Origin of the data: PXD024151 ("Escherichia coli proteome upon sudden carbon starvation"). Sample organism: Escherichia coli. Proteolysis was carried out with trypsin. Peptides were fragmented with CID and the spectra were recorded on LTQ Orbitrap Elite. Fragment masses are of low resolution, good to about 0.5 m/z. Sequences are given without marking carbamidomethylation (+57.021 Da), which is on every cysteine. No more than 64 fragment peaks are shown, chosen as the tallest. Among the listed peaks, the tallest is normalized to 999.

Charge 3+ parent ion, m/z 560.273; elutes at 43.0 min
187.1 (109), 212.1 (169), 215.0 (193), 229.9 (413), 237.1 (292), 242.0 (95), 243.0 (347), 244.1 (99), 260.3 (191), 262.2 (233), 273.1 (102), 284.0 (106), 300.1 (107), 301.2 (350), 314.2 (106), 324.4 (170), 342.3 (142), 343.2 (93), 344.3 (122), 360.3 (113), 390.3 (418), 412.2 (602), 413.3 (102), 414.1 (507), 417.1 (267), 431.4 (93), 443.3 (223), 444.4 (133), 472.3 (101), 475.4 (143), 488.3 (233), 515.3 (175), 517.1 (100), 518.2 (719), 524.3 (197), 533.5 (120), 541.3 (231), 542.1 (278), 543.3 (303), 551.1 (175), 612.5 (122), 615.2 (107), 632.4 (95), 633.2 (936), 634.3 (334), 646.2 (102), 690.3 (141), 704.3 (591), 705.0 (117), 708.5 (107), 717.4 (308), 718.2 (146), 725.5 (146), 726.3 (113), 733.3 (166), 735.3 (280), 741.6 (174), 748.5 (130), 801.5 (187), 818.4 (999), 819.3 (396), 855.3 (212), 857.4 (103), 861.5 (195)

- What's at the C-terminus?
  Arginine, written R.

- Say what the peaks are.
  212.1 is b2-H2O | 229.9 is b2 | 262.2 is y2 | 390.3 is y3 | 431.4 is b7²⁺ | 488.3 is b8²⁺ | 518.2 is y4 | 633.2 is y5 | 634.3 is y5 M+1 | 704.3 is y6 | 725.5 is y12²⁺ | 748.5 is b6 | 818.4 is y7 | 819.3 is y7 M+1 | 861.5 is b7

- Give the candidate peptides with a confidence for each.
  TKQGM[Oxidation]WLNADQQSR
Estimated confidence: confident, 99%

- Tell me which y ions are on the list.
  y2, y3, y4, y5, y6, y7 and y12.